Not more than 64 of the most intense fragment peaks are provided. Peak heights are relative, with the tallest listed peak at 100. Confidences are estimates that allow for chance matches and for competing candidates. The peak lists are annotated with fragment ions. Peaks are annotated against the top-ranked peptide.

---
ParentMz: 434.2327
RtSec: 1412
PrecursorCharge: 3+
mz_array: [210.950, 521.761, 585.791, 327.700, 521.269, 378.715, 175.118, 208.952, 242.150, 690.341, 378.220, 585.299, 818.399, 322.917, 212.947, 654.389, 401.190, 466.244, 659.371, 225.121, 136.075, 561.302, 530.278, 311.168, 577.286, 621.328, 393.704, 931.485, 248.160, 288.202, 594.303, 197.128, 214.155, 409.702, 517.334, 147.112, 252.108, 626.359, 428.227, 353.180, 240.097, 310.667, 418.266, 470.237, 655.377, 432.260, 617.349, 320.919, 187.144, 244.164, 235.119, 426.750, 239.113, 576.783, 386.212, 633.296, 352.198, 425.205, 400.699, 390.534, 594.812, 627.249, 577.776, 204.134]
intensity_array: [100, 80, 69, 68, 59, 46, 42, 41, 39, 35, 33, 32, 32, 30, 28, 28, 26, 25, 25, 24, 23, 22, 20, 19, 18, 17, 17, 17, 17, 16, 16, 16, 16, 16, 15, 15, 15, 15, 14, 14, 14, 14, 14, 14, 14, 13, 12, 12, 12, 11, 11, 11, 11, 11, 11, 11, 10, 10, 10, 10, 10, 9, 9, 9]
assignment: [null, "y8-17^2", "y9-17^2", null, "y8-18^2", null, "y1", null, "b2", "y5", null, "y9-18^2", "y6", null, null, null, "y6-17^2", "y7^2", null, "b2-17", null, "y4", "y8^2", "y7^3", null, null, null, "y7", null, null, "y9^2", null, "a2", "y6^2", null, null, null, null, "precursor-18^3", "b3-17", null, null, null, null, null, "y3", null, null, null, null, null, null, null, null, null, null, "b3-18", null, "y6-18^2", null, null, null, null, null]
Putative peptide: LQQLQEEKER
Confidence in the match: secure, 99%
Alternative assignments: nothing close
Modifications: none
Molecular formula: C54H93N17O20
Theoretical neutral mass: 1299.6783 Da
Precursor error: -1.5 ppm
Share of listed intensity explained: 44%
Bonds covered: 8 of 9
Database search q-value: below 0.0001
Observed mass: 1299.676 Da
Order taken from the database: K8-E9

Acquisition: Organism(s): Cricetulus griseus. Digested with trypsin. Fragmentation by HCD; spectra measured on Orbitrap Eclipse.